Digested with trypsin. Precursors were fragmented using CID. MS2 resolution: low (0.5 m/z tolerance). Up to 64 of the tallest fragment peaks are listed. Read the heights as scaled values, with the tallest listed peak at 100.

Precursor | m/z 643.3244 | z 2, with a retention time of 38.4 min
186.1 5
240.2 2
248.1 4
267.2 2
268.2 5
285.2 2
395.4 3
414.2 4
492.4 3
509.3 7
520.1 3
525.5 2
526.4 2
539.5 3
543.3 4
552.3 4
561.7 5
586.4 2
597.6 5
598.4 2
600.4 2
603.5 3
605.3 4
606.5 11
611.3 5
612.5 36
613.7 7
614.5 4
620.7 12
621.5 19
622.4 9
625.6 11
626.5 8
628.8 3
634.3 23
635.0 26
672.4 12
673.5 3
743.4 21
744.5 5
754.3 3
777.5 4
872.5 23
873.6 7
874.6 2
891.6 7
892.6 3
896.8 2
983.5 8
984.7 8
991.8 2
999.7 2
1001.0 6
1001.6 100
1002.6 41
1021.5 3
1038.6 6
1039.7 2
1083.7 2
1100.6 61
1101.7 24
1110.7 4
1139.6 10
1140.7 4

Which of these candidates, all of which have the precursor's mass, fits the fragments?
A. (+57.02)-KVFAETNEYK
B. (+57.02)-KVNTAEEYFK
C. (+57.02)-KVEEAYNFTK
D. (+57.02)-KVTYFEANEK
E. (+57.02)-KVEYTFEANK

C, namely (+57.02)-KVEEAYNFTK. A count of matched b and y ions gives 5 for A, 6 for B, 18 for C, 6 for D and 7 for E.

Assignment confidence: good
Annotated peaks: 186.1 [b1] | 248.1 [y2] | 267.2 [b2-H2O] | 268.2 [b2-NH3] | 285.2 [b2] | 395.4 [y3] | 414.2 [b3] | 509.3 [y4] | 525.5 [b4-H2O] | 526.4 [b4-NH3] | 543.3 [b4] | 634.3 [prec-H2O 2+] | 672.4 [y5] | 673.5 [y5 13C] | 743.4 [y6] | 744.5 [y6 13C] | 777.5 [b6] | 872.5 [y7] | 891.6 [b7] | 892.6 [b7 13C] | 983.5 [y8-H2O] | 1001.6 [y8] | 1002.6 [y8 13C] | 1021.5 [b8-NH3] | 1038.6 [b8] | 1039.7 [b8 13C] | 1100.6 [y9] | 1101.7 [y9 13C] | 1139.6 [b9] | 1140.7 [b9 13C]